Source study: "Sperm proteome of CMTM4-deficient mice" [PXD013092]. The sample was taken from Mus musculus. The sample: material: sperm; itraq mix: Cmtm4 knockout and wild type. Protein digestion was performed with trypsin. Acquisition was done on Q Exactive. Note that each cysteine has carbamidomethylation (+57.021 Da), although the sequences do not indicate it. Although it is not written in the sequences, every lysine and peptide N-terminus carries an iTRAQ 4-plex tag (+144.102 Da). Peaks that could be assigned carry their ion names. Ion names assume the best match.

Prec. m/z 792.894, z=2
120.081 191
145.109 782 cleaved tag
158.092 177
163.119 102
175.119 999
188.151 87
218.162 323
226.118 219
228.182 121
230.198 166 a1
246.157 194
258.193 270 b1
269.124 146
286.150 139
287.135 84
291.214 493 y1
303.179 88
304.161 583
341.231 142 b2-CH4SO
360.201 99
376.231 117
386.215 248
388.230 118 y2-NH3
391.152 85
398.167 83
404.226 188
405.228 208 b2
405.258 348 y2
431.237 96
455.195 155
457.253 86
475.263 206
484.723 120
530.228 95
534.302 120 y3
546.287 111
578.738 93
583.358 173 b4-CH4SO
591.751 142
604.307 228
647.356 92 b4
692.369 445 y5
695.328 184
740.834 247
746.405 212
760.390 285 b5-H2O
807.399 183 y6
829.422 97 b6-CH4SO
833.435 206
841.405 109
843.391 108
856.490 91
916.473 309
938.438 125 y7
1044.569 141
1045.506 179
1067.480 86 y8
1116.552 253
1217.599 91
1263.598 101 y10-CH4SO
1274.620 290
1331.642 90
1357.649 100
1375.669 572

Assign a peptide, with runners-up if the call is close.
LM(+15.99)IEMDGTENK (prob. 99%)